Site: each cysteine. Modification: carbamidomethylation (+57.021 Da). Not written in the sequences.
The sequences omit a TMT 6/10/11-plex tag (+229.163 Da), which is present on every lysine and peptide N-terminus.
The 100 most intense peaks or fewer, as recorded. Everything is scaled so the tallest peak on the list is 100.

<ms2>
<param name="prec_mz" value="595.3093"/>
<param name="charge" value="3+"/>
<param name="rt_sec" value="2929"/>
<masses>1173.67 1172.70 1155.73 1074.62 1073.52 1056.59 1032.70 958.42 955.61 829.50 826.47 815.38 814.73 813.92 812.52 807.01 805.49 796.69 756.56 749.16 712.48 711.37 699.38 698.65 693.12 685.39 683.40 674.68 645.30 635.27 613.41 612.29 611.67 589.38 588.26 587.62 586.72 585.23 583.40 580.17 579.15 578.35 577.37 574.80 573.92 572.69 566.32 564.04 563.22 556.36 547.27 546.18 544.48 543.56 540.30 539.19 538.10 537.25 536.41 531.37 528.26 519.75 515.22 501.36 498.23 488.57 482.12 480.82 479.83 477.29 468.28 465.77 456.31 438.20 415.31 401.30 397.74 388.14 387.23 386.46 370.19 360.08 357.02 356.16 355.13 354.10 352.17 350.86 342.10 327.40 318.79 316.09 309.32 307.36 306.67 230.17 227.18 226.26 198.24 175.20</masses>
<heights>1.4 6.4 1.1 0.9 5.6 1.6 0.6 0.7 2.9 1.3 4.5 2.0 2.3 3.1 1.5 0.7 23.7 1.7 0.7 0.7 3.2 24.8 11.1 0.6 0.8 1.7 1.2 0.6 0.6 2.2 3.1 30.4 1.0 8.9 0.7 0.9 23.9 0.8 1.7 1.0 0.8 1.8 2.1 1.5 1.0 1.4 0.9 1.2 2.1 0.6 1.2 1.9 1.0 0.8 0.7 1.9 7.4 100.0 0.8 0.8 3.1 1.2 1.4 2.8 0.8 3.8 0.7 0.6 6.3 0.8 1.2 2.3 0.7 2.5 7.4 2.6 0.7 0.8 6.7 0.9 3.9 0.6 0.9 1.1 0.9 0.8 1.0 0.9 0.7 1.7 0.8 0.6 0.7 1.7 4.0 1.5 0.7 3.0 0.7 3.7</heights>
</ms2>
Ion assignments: 175.20 y1+, 387.23 y3+, 612.29 y5+, 306.67 y5++, 711.37 y6+, 826.47 y7+, 955.61 y8+, 415.31 b6++, 479.83 b7++, 1073.52 b8+, 537.25 b8++, 1172.70 b9+, 635.27 b10++, 699.38 b11++, 805.49 b13++, 370.19 y3-NH3+, 577.37 y10-H2O++, 586.72 b9++ or y10++, 589.38 parent-H2O+++, 388.14 y3+ iso1, 712.48 y6+ iso1, 1074.62 b8+ iso1, 1173.67 b9+ iso1
Rank 1: RVAGSEEDVPQPDR (prob. 0.99)
Mods: only the fixed ones; Precursor mass error: -0.1 ppm; Explained intensity: 73%; Bond coverage: 7 of 13; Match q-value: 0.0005; Taxon: Paratrimastix pyriformis; Termini: one end was not made by the enzyme

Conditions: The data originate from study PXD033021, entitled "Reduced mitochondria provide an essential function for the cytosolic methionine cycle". Sample species: Paratrimastix pyriformis. Sample conditions: material: cells; tmt channels: differential centrifugation subcellular fractions (LOPIT). Proteins were proteolysed with trypsin. Instrument: Orbitrap Fusion; fragmentation: CID. Fragment masses are of low resolution, good to about 0.5 m/z.